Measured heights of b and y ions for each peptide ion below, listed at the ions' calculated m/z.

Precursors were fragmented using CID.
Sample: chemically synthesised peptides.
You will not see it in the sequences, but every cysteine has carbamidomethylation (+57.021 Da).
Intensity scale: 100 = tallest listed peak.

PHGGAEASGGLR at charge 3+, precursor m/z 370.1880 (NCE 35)
173.116	1	y3++
175.085	8	b4++
175.119	8	y1
201.627	68	y4++
210.603	2	b5++
235.119	6	b2
245.143	39	y5++
275.124	20	b6++
280.661	21	y6++
288.203	5	y2
292.140	19	b3
310.643	68	b7++
345.182	55	y7++
345.224	55	y3
349.162	4	b4
354.159	100	b8++
382.670	13	b9++
402.246	90	y4
409.212	2	y9++
411.180	9	b10++
420.199	10	b5
437.723	3	y10++
467.723	72	b11++
489.278	43	y5
506.252	5	y11++
549.242	18	b6
560.315	8	y6
620.279	19	b7
689.358	1	y7
707.311	2	b8
760.395	1	y8
817.416	1	y9
821.354	1	b10

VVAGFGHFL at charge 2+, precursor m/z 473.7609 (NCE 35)
199.144	36	b2
237.129	1	y4++
270.181	8	b3
279.170	1	y2
310.663	1	y5++
327.203	3	b4
334.679	1	b7++
339.174	1	y6++
374.692	13	y7++
408.214	2	b8++
416.229	1	y3
424.227	2	y8++
474.271	1	b5
531.293	1	b6
620.319	8	y5
668.352	1	b7
677.341	21	y6
748.378	100	y7
815.420	1	b8
847.446	2	y8

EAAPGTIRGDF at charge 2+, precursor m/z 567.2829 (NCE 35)
166.086	1	y1
201.087	2	b2
272.124	6	b3
281.113	1	y2
304.164	1	y5++
338.135	1	y3
354.687	1	y6++
369.177	1	b4
383.198	1	y7++
398.719	1	b8++
426.198	1	b5
431.725	100	y8++
467.243	23	y9++
484.743	2	b10++
494.236	6	y4
502.762	1	y10++
527.246	1	b6
607.320	9	y5
640.330	1	b7
708.367	2	y6
765.389	3	y7
796.431	1	b8
853.453	1	b9
862.442	34	y8
933.479	3	y9
968.480	1	b10
1004.516	1	y10